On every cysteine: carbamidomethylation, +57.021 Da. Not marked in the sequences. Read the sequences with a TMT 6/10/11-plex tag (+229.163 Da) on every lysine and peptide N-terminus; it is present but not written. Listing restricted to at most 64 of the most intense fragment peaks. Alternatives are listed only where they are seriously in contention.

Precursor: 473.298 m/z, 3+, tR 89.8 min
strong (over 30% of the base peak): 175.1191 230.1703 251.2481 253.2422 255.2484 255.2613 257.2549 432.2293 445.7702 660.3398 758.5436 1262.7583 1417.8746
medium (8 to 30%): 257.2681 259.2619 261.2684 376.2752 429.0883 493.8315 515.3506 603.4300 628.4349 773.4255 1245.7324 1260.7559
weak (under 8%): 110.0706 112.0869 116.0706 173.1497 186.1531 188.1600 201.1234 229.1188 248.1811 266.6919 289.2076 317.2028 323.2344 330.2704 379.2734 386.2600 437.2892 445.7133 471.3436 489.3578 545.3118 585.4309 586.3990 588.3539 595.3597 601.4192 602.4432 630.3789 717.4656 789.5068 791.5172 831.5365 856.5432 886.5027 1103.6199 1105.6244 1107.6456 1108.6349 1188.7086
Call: SDIDILKR (confidence 99%)
Calculated mass: 1416.8706 Da | Intensity explained: 36% | Protein: Peroxisomal sarcosine oxidase (A0A3Q2CPC8) | Residues: 291-298 | Protein's organism: Cyprinodon variegatus
Explained peaks:
175.1191: y1
266.6919: y2(2+)
323.2344: y3(2+)
758.5436: y4
437.2892: y5(2+)
493.8315: y6(2+)
317.2028: b1
432.2293: b2
545.3118: b3
660.3398: b4
773.4255: b5
886.5027: b6
515.3506: y2-NH3
628.4349: y3-NH3
856.5432: y5-NH3
289.2076: a1
1417.8746: prec
112.0869: Imm-R-NH3
230.1703: intact tag

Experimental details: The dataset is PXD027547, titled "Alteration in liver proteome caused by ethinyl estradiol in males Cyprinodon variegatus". The specimen is from Cyprinodon variegatus. Sample details: run type: fraction series; material: liver; sex: male; TMT mix: 5 ethinyl estradiol 100 ng/L pools and 5 solvent control (DMSO) pools; time: 7 days exposure. The protease used was trypsin. Measurements were performed with LTQ Orbitrap Elite as the instrument.